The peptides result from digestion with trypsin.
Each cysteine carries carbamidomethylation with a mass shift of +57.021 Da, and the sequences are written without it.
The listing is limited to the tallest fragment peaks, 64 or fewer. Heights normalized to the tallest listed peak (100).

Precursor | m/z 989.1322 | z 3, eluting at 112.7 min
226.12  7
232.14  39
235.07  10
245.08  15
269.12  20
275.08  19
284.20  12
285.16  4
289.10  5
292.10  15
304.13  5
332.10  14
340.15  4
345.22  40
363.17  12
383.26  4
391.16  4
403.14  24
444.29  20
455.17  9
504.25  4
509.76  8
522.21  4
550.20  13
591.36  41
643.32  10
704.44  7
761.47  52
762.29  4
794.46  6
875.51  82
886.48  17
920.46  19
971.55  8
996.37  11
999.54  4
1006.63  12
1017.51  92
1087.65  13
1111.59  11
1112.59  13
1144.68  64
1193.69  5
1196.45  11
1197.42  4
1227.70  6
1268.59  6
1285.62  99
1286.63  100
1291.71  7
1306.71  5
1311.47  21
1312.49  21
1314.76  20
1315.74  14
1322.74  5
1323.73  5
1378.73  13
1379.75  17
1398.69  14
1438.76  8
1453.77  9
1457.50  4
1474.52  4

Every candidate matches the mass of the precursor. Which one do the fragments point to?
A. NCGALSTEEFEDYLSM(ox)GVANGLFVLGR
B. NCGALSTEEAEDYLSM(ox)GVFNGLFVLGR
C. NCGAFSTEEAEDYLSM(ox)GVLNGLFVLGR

Final answer: C, NCGAFSTEEAEDYLSM(ox)GVLNGLFVLGR. Matching b and y ions: 10 for A, 10 for B and 19 for C.

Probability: 0.99
What each peak is:
y2 232.14
int SM(ox) 235.07
int ED 245.08
b2 275.08
int LNG 285.16
int CGA 289.10
int SM(ox)G 292.10
int M(ox)GV 304.13
b3 332.10
y3 345.22
int SM(ox)GV 391.16
b4 403.14
y4 444.29
a5 522.21
b5 550.20
y5 591.36
y6 704.44
y7 761.47
y8 875.51
y9-NH3 971.55
b9 996.37
y10 1087.65
y11 1144.68
b11 1196.45
y12 1291.71
b12 1311.47
y13 1378.73
b13-NH3 1457.50
b13 1474.52
Likely co-fragmented peptide: LGLVGPGTVLVADNM(ox)ILPGNPPYAEWVR, 3+, precursor 988.86. Ions: b3 284.20, b4 383.26, y7 920.46, b11 1006.63, y8 1017.51, y11 1285.62, b15 1453.77